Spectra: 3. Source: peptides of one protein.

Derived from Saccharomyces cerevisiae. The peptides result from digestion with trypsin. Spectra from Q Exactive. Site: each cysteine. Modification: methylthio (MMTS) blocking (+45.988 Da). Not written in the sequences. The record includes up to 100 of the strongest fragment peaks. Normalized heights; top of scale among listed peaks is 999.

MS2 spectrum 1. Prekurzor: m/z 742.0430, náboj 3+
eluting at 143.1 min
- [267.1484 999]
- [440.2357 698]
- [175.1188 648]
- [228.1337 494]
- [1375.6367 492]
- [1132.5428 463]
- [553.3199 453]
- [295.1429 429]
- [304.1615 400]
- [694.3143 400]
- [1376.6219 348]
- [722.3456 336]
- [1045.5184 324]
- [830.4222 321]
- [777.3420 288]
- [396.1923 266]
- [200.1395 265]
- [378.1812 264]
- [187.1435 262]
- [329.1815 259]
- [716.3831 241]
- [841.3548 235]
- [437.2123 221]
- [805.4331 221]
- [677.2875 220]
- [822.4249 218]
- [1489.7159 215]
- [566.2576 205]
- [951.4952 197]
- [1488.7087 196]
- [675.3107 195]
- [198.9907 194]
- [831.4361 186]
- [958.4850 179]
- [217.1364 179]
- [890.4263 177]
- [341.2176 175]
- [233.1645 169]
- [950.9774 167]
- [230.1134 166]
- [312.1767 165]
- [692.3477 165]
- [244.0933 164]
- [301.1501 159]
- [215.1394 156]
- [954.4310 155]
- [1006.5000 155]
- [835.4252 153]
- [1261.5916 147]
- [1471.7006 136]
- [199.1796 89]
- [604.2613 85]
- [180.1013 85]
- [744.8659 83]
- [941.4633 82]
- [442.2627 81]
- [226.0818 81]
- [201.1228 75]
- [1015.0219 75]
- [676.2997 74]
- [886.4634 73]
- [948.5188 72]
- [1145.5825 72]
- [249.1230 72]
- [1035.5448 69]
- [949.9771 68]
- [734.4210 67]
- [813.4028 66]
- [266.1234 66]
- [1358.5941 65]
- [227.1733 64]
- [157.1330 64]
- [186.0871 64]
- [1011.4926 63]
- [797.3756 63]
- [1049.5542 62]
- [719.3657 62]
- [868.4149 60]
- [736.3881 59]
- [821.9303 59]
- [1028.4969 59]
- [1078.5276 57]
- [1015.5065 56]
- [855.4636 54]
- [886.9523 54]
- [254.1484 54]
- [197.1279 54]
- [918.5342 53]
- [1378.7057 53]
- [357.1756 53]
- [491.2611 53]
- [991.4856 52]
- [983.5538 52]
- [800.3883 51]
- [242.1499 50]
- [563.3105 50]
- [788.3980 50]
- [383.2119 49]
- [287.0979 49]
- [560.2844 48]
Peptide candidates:
#1 FFTLNIINESSQNYIGAHR: 0.99
Fragment annotation:
mz,ion
267.1484,a2+
440.2357,y4+
175.1188,y1+
228.1337,int(LN)
1375.6367,y12+
1132.5428,y10+
553.3199,y5+
295.1429,b2+
1045.5184,y9+
830.4222,y7+
396.1923,b3+
200.1395,int(LN-CO)
378.1812,b3-H2O+
187.1435,int(TL-CO)
329.1815,int(TLN)
716.3831,y6+
1489.7159,y13+ isotope
1488.7087,y13+
958.4850,y8+
341.2176,int(LNI)
312.1767,y2+
244.0933,int(NE)
215.1394,int(TL)
1261.5916,y11+
1471.7006,y13-NH3+
199.1796,int(II-CO)
744.8659,y13++
941.4633,y8-NH3+
442.2627,int(TLNI)
226.0818,int(NE-H2O)
249.1230,int(FT)
813.4028,y7-NH3+
266.1234,int(GAH)
1358.5941,y12-NH3+
227.1733,int(II)
719.3657,b6-NH3+
1028.4969,y9-NH3+
197.1279,int(TL-H2O)
357.1756,int(INE)
491.2611,b4-H2O+
242.1499,int(IGA)
383.2119,y3+

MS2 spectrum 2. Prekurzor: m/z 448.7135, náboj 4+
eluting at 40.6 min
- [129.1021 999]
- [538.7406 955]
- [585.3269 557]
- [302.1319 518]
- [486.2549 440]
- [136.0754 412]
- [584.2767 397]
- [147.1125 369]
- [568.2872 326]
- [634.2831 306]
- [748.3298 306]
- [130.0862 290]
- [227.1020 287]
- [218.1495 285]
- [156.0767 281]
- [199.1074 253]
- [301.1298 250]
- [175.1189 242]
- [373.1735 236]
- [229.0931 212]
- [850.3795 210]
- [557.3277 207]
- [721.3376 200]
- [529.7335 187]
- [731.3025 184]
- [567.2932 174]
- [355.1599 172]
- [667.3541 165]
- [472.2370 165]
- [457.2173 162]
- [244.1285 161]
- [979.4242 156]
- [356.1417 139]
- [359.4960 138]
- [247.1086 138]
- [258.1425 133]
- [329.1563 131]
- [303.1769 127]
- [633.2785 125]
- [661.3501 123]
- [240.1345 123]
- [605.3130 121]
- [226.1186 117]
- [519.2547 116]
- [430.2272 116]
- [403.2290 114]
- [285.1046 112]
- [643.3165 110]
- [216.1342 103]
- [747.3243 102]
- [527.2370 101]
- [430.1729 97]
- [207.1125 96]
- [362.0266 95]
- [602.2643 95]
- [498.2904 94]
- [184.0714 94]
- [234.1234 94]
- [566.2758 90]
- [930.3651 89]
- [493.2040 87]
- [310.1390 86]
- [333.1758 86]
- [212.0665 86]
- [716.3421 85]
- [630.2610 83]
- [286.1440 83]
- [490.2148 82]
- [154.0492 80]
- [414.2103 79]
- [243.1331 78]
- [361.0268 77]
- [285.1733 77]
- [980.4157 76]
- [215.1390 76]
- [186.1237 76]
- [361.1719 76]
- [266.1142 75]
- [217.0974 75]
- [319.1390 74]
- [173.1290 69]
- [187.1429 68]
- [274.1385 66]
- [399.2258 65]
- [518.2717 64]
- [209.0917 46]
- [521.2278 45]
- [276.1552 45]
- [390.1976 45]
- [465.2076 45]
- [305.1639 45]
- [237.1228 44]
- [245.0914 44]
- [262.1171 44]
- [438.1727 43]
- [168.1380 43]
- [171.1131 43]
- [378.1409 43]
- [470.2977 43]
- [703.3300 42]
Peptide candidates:
#1 DKEIVMPEEHHGNEK: 0.99
Fragment annotation:
mz,ion
129.1021,y1-H2O+
538.7406,y9++
585.3269,b5+
486.2549,b4+
584.2767,y5+
147.1125,y1+
130.0862,y1-NH3+
227.1020,b2-NH3+
373.1735,b3+
850.3795,y7+
557.3277,a5+
721.3376,y6+
529.7335,y9-H2O++
355.1599,b3-H2O+
244.1285,b2+
979.4242,y8+
356.1417,b3-NH3+
359.4960,y9+++
258.1425,y2-H2O+
226.1186,b2-H2O+
216.1342,a2+
493.2040,int(PEEH)
630.2610,int(PEEHH)
490.2148,y8++
361.1719,y6++
276.1552,y2+
390.1976,y3+
438.1727,int(HGNE)
470.2977,int(KEIV)
703.3300,y6-H2O+

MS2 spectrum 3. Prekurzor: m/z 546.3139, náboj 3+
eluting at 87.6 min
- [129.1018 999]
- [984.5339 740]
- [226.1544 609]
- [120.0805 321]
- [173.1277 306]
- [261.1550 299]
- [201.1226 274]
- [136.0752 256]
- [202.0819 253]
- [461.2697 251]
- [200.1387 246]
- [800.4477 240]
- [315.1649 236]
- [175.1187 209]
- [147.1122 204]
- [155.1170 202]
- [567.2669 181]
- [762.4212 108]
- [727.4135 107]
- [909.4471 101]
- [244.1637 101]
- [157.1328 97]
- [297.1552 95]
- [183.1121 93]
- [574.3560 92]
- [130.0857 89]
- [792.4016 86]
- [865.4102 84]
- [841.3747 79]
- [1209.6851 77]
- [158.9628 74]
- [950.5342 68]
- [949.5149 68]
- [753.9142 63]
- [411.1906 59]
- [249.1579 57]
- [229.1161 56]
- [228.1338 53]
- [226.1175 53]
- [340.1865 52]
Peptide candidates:
#1 LSNLPKPSPEISINK: 0.99
Fragment annotation:
mz,ion
129.1018,y1-H2O+
984.5339,y9+
226.1544,int(PK)
173.1277,a2+
261.1550,y2+
201.1226,b2+
202.0819,int(SN)
461.2697,y4+
200.1387,int(NL-CO)
800.4477,y7+
315.1649,b3+
147.1122,y1+
762.4212,y14++
297.1552,b3-H2O+
183.1121,b2-H2O+
574.3560,y5+
130.0857,y1-NH3+
1209.6851,y11+
753.9142,y14-NH3++
228.1338,int(NL)
340.1865,int(PEI)

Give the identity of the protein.
ARF guanine-nucleotide exchange factor 2 (GEA2, P39993).

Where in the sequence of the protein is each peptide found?
FFTLNIINESSQNYIGAHR (125-143), DKEIVMPEEHHGNEK (753-767), LSNLPKPSPEISINK (973-987).

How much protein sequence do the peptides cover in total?
49 of 1459 residues covered (3%).